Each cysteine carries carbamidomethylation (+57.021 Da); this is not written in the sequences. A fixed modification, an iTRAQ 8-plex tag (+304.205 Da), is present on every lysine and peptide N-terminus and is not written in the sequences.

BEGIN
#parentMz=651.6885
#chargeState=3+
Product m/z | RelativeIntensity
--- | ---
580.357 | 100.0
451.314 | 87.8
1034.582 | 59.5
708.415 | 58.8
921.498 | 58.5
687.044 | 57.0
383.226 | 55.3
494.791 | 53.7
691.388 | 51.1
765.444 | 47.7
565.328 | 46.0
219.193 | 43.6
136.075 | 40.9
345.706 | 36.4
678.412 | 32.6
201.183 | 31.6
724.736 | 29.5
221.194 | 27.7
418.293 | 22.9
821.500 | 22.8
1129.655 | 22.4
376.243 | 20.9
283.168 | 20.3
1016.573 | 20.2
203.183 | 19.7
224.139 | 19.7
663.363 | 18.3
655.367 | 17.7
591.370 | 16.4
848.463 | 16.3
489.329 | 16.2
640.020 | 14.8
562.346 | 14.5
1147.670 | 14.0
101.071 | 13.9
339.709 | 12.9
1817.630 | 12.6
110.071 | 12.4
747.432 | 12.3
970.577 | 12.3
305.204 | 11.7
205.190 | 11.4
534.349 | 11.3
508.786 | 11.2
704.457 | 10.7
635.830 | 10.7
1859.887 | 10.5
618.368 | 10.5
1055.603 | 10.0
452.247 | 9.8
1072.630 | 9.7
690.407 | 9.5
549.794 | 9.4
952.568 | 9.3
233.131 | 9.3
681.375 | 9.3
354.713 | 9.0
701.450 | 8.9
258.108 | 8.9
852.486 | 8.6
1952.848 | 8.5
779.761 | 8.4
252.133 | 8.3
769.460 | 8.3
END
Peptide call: IM[+15.9949]ISSS[+79.9663]LLQEK (confidence 95%)
Calculated monoisotopic mass: 1952.0515 Da
Intensity explained: 47%
Measured neutral mass: 1952.044 Da
Order not shown by the fragments: S5-L7
Identified fragments: {"y1": 451.314, "y2": 580.357, "y3": 708.415, "y3(2+)": 354.713, "y4": 821.500, "b1": 418.293, "b2": 565.328, "b3": 678.412, "b4": 765.444, "y2-H2O": 562.346, "y3-H2O": 690.407, "y3-NH3": 691.388, "y3-H2O(2+)": 345.706, "b4-CH4SO": 701.450, "b4-H2O": 747.432, "b6-H3PO4": 921.498, "b7-H3PO4": 1034.582, "b8-H3PO4": 1147.670, "internal QE": 258.108, "imm. Q": 101.071}

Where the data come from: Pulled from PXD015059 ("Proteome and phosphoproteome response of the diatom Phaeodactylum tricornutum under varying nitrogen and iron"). The sample material stems from Phaeodactylum tricornutum. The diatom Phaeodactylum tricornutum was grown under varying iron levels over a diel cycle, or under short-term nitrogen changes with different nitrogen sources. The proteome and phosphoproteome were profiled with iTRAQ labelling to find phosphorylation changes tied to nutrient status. Measurements were performed with LTQ Orbitrap Velos as the instrument.